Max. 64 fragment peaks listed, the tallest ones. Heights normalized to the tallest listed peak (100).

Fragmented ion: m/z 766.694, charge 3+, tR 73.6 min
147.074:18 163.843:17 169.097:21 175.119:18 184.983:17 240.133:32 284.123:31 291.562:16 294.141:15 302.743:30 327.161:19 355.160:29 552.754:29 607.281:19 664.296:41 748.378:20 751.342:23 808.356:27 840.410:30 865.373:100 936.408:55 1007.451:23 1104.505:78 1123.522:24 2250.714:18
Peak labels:
175.12 → y1
607.28 → y7
664.30 → y8
751.34 → y9
808.36 → y10
865.37 → y11
936.41 → y12
1007.45 → y13
1104.51 → y14
552.75 → y14 2+
840.41 → b10
1123.52 → b13
169.10 → internal AP
240.13 → internal APA
284.12 → internal PEG
355.16 → internal PEGA
Best candidate: NSASGGLGPVPEGAPAAGGSGGGGSSSR
Assignment confidence: 90%
Calculated mass: 2297.0632 Da | Backbone bonds with an ion: 11 of 27 | From protein: Flagellar associated protein (CHLRE_09g411250v5, A0A2K3DFL3) | Taxon: Chlamydomonas reinhardtii | Precursor neutral mass: 2297.060 Da | Order taken from the database: N1-V10, P11-G13, G22-S27

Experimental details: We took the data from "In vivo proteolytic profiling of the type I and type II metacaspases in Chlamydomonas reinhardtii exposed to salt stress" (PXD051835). Sample organism: Chlamydomonas reinhardtii. Sample conditions: material: cells; extract: N-terminal peptides enriched by strong cation exchange; mix: wild type (light label) and metacaspase mutant (heavy label). Protease for the digest: trypsin. Tandem mass spectra were obtained on Q Exactive HF by means of HCD fragmentation.